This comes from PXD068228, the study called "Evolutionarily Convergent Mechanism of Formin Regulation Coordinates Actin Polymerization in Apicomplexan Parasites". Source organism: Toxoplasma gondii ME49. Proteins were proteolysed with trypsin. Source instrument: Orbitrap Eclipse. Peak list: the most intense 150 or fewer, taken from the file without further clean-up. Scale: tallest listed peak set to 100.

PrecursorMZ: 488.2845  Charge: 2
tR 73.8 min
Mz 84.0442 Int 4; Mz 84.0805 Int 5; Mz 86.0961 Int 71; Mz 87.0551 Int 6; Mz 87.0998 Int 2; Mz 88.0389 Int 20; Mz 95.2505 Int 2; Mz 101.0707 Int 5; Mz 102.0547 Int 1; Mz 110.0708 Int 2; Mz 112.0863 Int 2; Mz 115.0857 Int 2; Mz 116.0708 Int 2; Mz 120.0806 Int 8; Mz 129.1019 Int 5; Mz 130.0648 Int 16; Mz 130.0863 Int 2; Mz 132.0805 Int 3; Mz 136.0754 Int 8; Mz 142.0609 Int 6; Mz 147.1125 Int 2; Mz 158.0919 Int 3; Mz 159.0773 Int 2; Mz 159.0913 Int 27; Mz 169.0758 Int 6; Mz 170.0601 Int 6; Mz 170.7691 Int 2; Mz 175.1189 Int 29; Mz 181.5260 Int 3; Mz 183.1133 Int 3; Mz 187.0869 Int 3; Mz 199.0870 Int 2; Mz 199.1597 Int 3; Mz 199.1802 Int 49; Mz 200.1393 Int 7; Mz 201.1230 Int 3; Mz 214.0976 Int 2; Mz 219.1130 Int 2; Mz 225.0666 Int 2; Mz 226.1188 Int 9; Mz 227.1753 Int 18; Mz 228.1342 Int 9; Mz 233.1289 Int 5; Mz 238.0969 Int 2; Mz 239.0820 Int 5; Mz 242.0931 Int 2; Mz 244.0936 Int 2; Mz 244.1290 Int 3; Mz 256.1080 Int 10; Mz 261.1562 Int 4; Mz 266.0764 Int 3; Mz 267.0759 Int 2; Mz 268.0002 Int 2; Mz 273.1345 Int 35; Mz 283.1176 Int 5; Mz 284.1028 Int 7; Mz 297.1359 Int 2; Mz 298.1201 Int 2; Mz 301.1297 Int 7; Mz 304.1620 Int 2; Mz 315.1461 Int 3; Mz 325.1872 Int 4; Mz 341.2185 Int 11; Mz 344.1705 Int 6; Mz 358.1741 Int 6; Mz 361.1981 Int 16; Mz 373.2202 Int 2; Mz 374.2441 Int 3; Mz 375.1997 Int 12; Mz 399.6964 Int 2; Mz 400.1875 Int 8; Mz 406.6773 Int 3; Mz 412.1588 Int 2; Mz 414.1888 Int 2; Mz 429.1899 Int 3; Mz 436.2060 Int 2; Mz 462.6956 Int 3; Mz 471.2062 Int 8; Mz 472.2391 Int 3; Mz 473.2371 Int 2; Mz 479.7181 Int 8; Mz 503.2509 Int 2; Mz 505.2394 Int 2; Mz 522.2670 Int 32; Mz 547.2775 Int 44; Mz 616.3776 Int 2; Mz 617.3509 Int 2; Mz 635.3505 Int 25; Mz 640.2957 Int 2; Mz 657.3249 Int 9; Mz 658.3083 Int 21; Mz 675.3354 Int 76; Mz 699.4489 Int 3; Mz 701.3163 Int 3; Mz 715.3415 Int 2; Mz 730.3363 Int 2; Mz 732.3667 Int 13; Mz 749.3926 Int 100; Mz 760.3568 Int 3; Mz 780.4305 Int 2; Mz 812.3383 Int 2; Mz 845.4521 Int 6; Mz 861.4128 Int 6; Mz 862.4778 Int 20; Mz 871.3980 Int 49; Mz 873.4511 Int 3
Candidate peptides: {"LLNLFAER": "firm, 99%"}
PTMs: none | Molecular formula: C45H74N12O12 | Theoretical neutral mass: 974.5549 Da | Precursor mass error: -0.5 ppm | Explained intensity: 44% | Cleavages seen: 7 of 7 | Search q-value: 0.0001 | Protein match: E3 UFM1-protein ligase 1-like N-terminal domain-containing protein (TGRH88_001400, A0A7J6KFC2) | Position in protein: 763-770 | Species: Toxoplasma gondii | Measured neutral mass: 974.554 Da | Order not shown by the fragments: none
Matched peaks: 84.0442 [immonium E-H2O]; 86.0961 [immonium L/I]; 87.0551 [immonium N]; 87.0998 [immonium L/I M+1]; 102.0547 [immonium E]; 112.0863 [immonium R-NH3]; 120.0806 [immonium F]; 158.0919 [y1-NH3]; 175.1189 [y1]; 199.1802 [a2]; 200.1393 [LN-CO internal]; 219.1130 [FA internal]; 227.1753 [b2]; 228.1342 [LN internal]; 304.1620 [y2]; 341.2185 [b3]; 358.1741 [y3-NH3]; 375.1997 [y3]; 505.2394 [y4-NH3]; 522.2670 [y4]; 635.3505 [y5]; 732.3667 [y6-NH3]; 749.3926 [y6]; 845.4521 [y7-NH3]; 862.4778 [y7]